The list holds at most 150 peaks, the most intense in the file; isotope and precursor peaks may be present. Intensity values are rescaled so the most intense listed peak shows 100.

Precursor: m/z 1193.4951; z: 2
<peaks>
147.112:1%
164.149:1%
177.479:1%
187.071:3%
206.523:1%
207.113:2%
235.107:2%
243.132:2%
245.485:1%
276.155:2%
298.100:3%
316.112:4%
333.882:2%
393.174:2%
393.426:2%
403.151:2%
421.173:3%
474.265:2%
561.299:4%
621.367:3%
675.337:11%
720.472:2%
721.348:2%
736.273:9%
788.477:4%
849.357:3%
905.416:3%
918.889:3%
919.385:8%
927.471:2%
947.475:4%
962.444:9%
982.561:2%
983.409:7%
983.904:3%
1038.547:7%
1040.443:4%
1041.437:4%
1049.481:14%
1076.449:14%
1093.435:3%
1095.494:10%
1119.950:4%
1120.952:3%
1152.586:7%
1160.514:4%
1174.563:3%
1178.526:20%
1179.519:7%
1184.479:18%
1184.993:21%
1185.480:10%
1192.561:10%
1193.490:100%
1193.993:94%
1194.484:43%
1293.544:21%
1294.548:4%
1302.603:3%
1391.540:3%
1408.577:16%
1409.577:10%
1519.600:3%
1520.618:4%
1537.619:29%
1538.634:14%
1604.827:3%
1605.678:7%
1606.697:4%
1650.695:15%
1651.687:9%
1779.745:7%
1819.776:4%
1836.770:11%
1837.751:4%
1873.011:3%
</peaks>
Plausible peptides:
1. FSGEEGEIEDDESGTENREEK | 0.99
Elemental formula: C95H144N26O46
Theoretical neutral mass: 2384.9728 Da
Mass error: +1.2 ppm
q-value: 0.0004
Protein: Thyroid hormone receptor-associated protein 3 (Thrap3, Q5M7V8)
Position in protein: 923-943
Protein's organism: Rattus norvegicus
Neutral mass: 2384.976 Da
Fragment ions: y1 147.112, int GE 187.071, a2 207.113, b2 235.107, int EI 243.132, y2 276.155, int GEE-H2O 298.100, int GEE 316.112, a4 393.174, b4 421.173, y4 561.299, y5 675.337, b7 736.273, b8 849.357, y7 905.416, y16++ 918.889, y8 962.444, y17++ 983.409, y17++ isotope 983.904, y9 1049.481, y19++ 1076.449, b10 1093.435, y20++ 1119.950, y10-H2O 1160.514, y10 1178.526, precursor-H2O++ 1184.479, precursor++ 1193.490, precursor++ isotope 1193.993, y11 1293.544, y11 isotope 1294.548, y12-NH3 1391.540, y12 1408.577, y12 isotope 1409.577, y13-H2O 1519.600, y13-NH3 1520.618, y13 1537.619, y13 isotope 1538.634, y14 1650.695, y14 isotope 1651.687, y15 1779.745, y16 1836.770

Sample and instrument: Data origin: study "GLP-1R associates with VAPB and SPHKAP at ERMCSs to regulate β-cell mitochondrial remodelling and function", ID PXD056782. This one is from Rattus norvegicus. Recorded for this sample: material: beta cell line (insulinoma cells); extract: anti-FLAG co-immunoprecipitate, on-bead tryptic digest. Digestion was done with trypsin. Acquired on Q Exactive with HCD.